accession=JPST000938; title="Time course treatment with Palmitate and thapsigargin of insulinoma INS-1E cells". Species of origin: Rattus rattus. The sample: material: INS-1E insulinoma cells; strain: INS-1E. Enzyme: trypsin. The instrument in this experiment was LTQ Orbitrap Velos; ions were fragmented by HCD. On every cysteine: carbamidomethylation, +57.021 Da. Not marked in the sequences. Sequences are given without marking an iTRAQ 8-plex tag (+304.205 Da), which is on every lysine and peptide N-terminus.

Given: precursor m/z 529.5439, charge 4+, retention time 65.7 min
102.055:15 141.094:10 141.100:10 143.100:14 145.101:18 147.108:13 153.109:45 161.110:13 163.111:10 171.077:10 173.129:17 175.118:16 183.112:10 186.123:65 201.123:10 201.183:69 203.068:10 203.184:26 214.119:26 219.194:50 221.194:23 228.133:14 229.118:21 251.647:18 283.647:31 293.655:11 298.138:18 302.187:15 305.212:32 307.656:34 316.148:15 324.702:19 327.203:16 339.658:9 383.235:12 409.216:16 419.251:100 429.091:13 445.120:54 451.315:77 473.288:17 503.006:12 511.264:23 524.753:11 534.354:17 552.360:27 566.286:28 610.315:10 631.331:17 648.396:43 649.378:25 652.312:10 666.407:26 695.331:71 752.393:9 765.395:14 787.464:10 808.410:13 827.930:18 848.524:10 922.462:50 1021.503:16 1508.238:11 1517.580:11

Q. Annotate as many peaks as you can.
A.
451.315 y1
552.360 y2
666.407 y3
419.251 b1
566.286 b2
695.331 b3
808.410 b4
922.462 b5
1021.503 b6
534.354 y2-18
648.396 y3-18
649.378 y3-17
324.702 y3-18^2
631.331 b3-64
298.138 internal LDS-18
316.148 internal LDS
327.203 internal LNV
102.055 immonium E
305.212 whole tag

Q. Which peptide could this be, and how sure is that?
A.
1) NM(ox)ELNVLDSLNTK	confident, 99%

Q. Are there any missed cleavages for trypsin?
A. There are none.

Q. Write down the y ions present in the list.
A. y1, y2 and y3.

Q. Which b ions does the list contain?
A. b1, b2, b3, b4, b5 and b6.

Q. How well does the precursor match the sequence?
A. The calculated m/z comes out at 529.5448, for an error of -1.8 ppm.